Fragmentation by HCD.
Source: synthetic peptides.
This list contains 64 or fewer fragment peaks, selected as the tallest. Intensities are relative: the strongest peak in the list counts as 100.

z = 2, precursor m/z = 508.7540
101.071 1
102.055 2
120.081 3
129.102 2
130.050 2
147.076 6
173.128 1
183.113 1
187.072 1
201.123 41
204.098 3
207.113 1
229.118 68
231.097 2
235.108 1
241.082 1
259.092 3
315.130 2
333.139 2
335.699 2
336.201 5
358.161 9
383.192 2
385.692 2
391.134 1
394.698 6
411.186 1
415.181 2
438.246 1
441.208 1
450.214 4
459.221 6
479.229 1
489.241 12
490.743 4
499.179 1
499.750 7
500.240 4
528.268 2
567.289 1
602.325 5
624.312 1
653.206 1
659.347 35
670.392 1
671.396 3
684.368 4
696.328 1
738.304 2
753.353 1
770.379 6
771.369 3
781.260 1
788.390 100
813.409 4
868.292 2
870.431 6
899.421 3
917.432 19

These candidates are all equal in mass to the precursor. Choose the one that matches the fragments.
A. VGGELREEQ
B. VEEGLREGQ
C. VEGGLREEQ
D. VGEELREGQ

Candidate B. Counting the matched b and y ions gives 4 for A, 17 for B, 7 for C and 12 for D.

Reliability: 99%
Marked peaks:
- 788.39: y7
- 229.12: b2
- 201.12: a2
- 659.35: y6
- 917.43: y8
- 489.24: y4
- 358.16: b3
- 499.75: parent-H2O++
- 147.08: y1
- 394.70: y7++
- 870.43: b8
- 459.22: y8++
- 770.38: y7-H2O
- 602.33: y5
- 684.37: b6
- 500.24: parent-NH3++
- 450.21: y8-H2O++
- 813.41: b7
- 771.37: y7-NH3
- 204.10: y2
- 899.42: y8-H2O
- 259.09: internal-EE
- 385.69: y7-H2O++
- 333.14: y3
- 415.18: b4
- 528.27: b5
- 315.13: y3-H2O
- 102.06: imm(E)
- 130.05: y1-NH3
- 231.10: internal-EE-CO
- 101.07: imm(Q)
- 187.07: y2-NH3
- 241.08: internal-EE-H2O